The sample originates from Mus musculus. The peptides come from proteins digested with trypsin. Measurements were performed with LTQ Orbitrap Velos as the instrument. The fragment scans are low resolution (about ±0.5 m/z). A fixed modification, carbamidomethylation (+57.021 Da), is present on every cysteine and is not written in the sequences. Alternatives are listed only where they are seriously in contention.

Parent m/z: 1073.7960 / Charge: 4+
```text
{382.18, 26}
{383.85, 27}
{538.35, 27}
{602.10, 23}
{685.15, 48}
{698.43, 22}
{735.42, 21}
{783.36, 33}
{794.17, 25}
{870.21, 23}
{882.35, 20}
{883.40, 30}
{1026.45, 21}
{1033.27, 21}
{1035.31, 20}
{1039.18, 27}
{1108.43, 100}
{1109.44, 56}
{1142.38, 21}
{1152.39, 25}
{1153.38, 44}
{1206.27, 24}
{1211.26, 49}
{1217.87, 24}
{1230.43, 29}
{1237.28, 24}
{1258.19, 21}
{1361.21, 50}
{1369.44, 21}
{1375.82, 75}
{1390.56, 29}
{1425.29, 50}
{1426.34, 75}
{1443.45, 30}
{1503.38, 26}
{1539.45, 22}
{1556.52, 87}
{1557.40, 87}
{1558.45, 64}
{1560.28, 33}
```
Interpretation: AMAALTDHPYASLTLPDDAASDCLFLRPGLPGATPFLLHR [0.60]
Fragment annotation: 538.35 y4, 685.15 y5, 883.40 y7, 1033.27 y18++, 1108.43 y10, 1109.44 y10 M+1, 1142.38 b11, 1375.82 y13, 1425.29 y26++, 1443.45 b14, 1556.52 b15, 1557.40 b15 M+1